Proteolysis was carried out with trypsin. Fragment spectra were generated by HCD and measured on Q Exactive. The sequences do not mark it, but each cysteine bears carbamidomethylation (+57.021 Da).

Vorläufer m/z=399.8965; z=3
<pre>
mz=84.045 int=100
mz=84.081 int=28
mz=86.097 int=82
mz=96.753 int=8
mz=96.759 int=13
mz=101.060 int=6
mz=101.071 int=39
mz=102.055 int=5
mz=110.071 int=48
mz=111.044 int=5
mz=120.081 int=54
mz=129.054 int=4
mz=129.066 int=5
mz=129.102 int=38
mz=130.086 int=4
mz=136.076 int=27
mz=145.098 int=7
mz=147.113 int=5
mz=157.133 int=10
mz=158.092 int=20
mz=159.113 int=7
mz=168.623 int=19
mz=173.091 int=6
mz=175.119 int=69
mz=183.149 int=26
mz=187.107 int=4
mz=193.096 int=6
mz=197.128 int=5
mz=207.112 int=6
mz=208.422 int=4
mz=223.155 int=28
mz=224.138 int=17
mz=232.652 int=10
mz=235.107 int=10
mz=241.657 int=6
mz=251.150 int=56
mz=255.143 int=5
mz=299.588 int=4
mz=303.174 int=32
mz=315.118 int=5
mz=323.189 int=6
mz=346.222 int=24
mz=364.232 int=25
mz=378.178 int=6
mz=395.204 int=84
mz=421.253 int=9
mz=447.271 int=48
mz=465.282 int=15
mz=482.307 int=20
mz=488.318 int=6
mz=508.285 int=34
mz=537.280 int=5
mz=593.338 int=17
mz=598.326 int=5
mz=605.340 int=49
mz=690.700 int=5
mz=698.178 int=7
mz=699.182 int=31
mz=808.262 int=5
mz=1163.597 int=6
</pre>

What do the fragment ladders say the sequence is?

For the precursor at m/z 399.8965 in charge state 3+, the neutral mass is 1196.668 Da.

y series, read from the C-terminus, beginning at water plus a proton (19.018):
y1 175.119: +156.101 = R
y3 395.204: +220.085 = a gap that could be G + Y
y4 508.285: +113.081 = L/I
y5 605.340: +97.055 = P
Final y -> MH+: 592.33 = a gap, not read here

Starting from a proton (1.007), the b series reads from the N-terminus:
b2 251.150: +250.143 = a gap that could be H + L/I
b3 364.232: +113.082 = L/I
b4 465.282: +101.050 = T
b5 593.338: +128.056 = Q

So far the sequence reads [250.143 Da]LTQPL[220.085 Da]R, with masses in place of the unread parts. L is written for L/I.

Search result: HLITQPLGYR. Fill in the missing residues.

250.143 Da is HL, whose residues add up to 250.143.
220.085 Da is GY, whose residues add up to 220.085.
The peptide's calculated mass is 1196.667 Da.

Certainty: almost certain
Annotated peaks: {"y1": 175.119, "y3": 395.204, "y4": 508.285, "y5": 605.340, "y5++": 303.174, "b2": 251.150, "b3": 364.232, "b4": 465.282, "b5": 593.338, "y1-NH3": 158.092, "y3-NH3": 378.178, "b3-H2O": 346.222, "b4-H2O": 447.271, "b4-H2O++": 224.138, "a2": 223.155, "Q-NH3 immonium": 84.045, "L/I immonium": 86.097, "Q immonium": 101.071, "H immonium": 110.071, "Y immonium": 136.076}